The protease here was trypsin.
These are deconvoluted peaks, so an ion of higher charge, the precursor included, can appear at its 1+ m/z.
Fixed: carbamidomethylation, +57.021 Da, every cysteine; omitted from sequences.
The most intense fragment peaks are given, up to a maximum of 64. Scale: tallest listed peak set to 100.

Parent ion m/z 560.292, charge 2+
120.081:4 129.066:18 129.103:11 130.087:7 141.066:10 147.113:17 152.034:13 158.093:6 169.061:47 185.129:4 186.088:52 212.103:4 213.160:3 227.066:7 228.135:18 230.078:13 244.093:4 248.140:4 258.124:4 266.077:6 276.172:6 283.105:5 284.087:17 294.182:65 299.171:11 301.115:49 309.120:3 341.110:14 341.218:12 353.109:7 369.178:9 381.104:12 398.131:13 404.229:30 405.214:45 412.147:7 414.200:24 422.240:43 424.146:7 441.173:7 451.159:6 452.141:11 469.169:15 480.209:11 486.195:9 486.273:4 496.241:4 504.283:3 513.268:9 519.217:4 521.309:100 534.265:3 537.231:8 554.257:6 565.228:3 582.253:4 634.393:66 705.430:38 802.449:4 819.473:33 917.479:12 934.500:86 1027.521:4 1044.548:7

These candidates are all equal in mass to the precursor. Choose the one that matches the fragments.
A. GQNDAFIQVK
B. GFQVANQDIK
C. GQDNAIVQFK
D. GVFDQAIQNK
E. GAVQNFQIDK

(C)
Matching the b and y ions to the spectrum gives 6 for A, 1 for B, 11 for C, 1 for D and 3 for E.

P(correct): 99%
What each peak is: {"y1": 147.113, "y2": 294.182, "y3": 422.240, "y4": 521.309, "y5": 634.393, "y6": 705.430, "y7": 819.473, "y8": 934.500, "b2": 186.088, "b3": 301.115, "b5": 486.195, "y1-H2O": 129.103, "y1-NH3": 130.087, "y2-H2O": 276.172, "y3-H2O": 404.229, "y3-NH3": 405.214, "y4-NH3": 504.283, "y7-NH3": 802.449, "y8-NH3": 917.479, "y9-H2O": 1044.548, "b2-NH3": 169.061, "b3-H2O": 283.105, "b3-NH3": 284.087, "b4-NH3": 398.131, "b5-NH3": 469.169, "b6-NH3": 582.253, "a2": 158.093, "int. AI": 185.129, "int. IV": 213.160, "int. VQ": 228.135, "int. DN": 230.078, "int. QD": 244.093, "int. NAI": 299.171, "int. IVQ": 341.218, "int. DNAI": 414.200, "immonium F": 120.081}